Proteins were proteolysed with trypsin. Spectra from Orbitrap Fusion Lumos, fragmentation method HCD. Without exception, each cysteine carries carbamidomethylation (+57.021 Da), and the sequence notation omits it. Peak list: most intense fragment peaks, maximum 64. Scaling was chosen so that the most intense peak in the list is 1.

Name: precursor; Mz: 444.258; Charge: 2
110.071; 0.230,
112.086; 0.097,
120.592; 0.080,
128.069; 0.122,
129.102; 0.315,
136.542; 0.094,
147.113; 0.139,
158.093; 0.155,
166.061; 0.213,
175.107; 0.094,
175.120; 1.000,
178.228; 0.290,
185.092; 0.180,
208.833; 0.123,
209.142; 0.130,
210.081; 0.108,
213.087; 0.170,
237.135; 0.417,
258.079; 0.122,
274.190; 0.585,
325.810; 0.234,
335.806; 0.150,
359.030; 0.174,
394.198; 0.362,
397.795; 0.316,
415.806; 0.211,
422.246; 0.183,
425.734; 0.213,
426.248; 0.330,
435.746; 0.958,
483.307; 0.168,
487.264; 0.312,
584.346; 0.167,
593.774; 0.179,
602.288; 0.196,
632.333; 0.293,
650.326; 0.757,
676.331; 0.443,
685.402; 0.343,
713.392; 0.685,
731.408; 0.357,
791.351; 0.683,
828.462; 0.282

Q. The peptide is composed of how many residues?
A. Residue count: 7.

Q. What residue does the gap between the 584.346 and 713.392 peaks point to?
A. A difference of 129.046 is observed; it matches glutamate (E), residue mass 129.043.

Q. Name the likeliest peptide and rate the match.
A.
  RVLNTER 95%

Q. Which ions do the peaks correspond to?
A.
y(1)	175.12
y(5)	632.33
y(6)	731.41
b(4)	483.31
b(5)	584.35
b(6)	713.39
y(1)-NH3	158.09
a(6)	685.40
precursor-NH3++	435.75
immonium R-NH3	112.09

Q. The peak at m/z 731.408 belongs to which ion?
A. Ion: y(6). m/z: 731.408. Corresponds to the last 6 residues (VLNTER), charge 1+.

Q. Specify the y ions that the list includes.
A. y1, y5 and y6.